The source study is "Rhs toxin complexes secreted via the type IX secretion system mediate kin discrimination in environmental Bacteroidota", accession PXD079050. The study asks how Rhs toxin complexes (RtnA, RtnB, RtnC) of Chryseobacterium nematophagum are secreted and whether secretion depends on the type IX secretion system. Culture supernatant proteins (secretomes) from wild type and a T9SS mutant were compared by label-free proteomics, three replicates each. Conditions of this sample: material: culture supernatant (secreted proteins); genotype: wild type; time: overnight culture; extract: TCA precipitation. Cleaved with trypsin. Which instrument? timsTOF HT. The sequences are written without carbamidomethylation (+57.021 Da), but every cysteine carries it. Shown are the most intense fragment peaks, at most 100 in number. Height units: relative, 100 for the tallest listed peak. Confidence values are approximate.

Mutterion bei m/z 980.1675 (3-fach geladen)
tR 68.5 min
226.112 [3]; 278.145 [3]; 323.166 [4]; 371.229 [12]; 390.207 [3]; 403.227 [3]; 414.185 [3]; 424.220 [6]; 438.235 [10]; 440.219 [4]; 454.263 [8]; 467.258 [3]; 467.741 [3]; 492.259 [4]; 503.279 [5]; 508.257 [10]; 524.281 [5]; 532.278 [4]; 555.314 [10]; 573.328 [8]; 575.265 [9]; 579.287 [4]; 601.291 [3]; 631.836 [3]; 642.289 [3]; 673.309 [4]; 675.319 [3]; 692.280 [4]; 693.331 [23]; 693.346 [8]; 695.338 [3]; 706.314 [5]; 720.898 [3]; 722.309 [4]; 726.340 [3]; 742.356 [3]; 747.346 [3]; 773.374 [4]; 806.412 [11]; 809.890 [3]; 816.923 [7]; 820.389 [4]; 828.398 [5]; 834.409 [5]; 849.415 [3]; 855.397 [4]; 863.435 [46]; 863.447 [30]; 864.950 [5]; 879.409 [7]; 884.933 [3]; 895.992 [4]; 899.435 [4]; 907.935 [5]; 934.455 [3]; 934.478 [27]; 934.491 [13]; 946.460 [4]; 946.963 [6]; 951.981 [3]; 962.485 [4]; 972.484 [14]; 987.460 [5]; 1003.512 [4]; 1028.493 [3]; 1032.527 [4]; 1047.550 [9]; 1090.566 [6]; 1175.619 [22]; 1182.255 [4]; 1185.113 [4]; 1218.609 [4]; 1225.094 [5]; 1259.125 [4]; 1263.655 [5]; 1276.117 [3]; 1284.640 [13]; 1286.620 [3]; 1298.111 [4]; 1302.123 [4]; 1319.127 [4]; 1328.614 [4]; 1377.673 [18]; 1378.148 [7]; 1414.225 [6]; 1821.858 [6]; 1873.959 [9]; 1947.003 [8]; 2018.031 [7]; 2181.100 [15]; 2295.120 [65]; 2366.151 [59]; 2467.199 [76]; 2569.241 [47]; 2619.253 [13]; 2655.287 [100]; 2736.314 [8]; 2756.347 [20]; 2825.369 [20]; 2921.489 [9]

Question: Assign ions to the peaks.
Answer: [(2655.287, "y27"), (2467.199, "y25"), (2295.120, "y23"), (2366.151, "y24"), (863.435, "y8"), (934.478, "y9"), (693.331, "y6"), (1175.619, "y12"), (2825.369, "y29"), (1377.673, "y28^2"), (1284.640, "y26^2"), (371.229, "b4"), (806.412, "y7"), (508.257, "y4"), (555.314, "b6-H2O"), (1047.550, "y10"), (573.328, "b6"), (2736.314, "y28-H2O"), (454.263, "b5-H2O"), (946.963, "b20^2+i"), (1090.566, "y22^2"), (1225.094, "y25-H2O^2"), (524.281, "y10^2"), (946.460, "b20^2"), (773.374, "b16-H2O^2"), (579.287, "y5"), (1319.127, "y27-H2O^2"), (631.836, "y13^2"), (1276.117, "y26-NH3^2"), (675.319, "y6-H2O"), (467.741, "y9^2")]

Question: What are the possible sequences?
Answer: LAVSTTADYAAFHGGTLSGALAGINATMTR [near certain]

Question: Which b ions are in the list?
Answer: b4, b6 and b20.

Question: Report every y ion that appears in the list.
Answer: y4, y5, y6, y7, y8, y9, y10, y12, y13, y22, y23, y24, y25, y26, y27, y28 and y29.

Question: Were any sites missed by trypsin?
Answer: There are none.